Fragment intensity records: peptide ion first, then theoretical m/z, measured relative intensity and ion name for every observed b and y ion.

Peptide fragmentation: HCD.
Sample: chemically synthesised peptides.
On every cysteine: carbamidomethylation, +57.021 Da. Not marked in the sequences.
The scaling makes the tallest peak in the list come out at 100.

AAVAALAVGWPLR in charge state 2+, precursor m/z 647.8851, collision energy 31
(143.081 10) [b2]
(175.119 10) [y1]
(242.150 48) [b3]
(288.203 2) [y2]
(313.187 36) [b4]
(384.224 40) [b5]
(385.256 45) [y3]
(497.308 30) [b6]
(568.345 25) [b7]
(571.335 37) [y4]
(628.357 100) [y5]
(667.414 5) [b8]
(724.435 5) [b9]
(727.425 69) [y6]
(798.462 99) [y7]
(911.546 62) [y8]
(982.583 50) [y9]
(1053.620 38) [y10]
(1152.689 4) [y11]

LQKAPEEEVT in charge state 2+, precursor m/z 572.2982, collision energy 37
(120.066 85) [y1]
(219.134 60) [y2]
(242.150 84) [b2]
(370.245 21) [b3]
(441.282 100) [b4]
(703.314 21) [y6]
(796.420 34) [b7]
(902.447 23) [y8]
(925.463 84) [b8]

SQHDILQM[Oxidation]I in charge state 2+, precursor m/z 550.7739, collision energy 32
(132.102 18) [y1]
(216.098 15) [b2]
(279.137 67) [y2]
(347.680 11) [b6^2+]
(353.157 16) [b3]
(407.196 8) [y3]
(411.709 18) [b7^2+]
(468.184 88) [b4]
(485.227 8) [b8^2+]
(581.268 100) [b5]
(694.352 84) [b6]
(822.410 66) [b7]
(969.446 13) [b8]

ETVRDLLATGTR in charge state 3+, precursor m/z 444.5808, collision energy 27
(175.119 5) [y1]
(217.622 8) [y4^2+]
(231.098 1) [b2]
(253.140 3) [y5^2+]
(276.167 3) [y2]
(301.151 1) [b5^2+]
(333.188 38) [y3]
(357.693 4) [b6^2+]
(414.235 2) [b7^2+]
(434.236 74) [y4]
(501.788 3) [y9^2+]
(505.273 100) [y5]
(551.322 15) [y10^2+]
(601.294 8) [b5]
(601.846 5) [y11^2+]
(618.357 12) [y6]
(714.378 27) [b6]
(827.462 11) [b7]
(898.499 4) [b8]

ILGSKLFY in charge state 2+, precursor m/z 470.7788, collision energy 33
(182.081 28) [y1]
(227.175 50) [b2]
(284.197 5) [b3]
(329.150 19) [y2]
(414.237 3) [y7^2+]
(442.234 7) [y3]
(499.324 63) [b5]
(570.329 22) [y4]
(612.408 9) [b6]
(657.361 10) [y5]
(714.382 100) [y6]
(759.476 6) [b7]
(827.466 46) [y7]

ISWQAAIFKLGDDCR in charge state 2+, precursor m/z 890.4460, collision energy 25
(335.150 100) [y2]
(450.177 40) [y3]
(622.225 40) [y5]
(657.336 20) [b6]
(735.309 40) [y6]
(790.388 20) [y13^2+]
(863.404 40) [y7]
(1010.472 60) [y8]
(1123.556 40) [y9]
(1194.594 40) [y10]
(1265.631 40) [y11]
(1330.715 20) [b12]
(1445.742 40) [b13]

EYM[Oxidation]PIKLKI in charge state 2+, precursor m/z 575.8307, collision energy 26
(132.102 7) [y1]
(260.197 16) [y2]
(293.113 16) [b2]
(356.260 5) [y6^2+]
(373.281 6) [y3]
(429.778 28) [y7^2+]
(440.149 29) [b3]
(501.376 15) [y4]
(510.283 22) [b8^2+]
(511.309 12) [y8^2+]
(614.460 3) [y5]
(650.285 2) [b5]
(711.513 100) [y6]
(858.548 21) [y7]
(891.464 10) [b7]
(1019.559 6) [b8]

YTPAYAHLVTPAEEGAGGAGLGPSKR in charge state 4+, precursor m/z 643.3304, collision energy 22
(265.118 21) [b2]
(485.251 4) [y16^3+]
(643.332 23) [b12^2+]
(713.371 1) [y22^3+]
(727.373 5) [y16^2+]
(737.050 1) [y23^3+]
(769.401 100) [y24^3+]
(777.897 4) [y17^2+]
(803.084 3) [y25^3+]
(827.431 3) [y18^2+]

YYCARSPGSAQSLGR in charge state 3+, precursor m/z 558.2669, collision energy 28
(232.140 2) [y2]
(327.134 7) [b2]
(345.224 2) [y3]
(432.257 8) [y4]
(436.733 2) [y9^2+]
(487.165 2) [b3]
(521.724 1) [b9^2+]
(557.243 1) [b10^2+]
(560.315 7) [y5]
(593.818 18) [y12^2+]
(631.352 3) [y6]
(673.833 100) [y13^2+]
(755.365 25) [y14^2+]
(775.406 2) [y8]
(801.335 2) [b6]
(1113.478 1) [b10]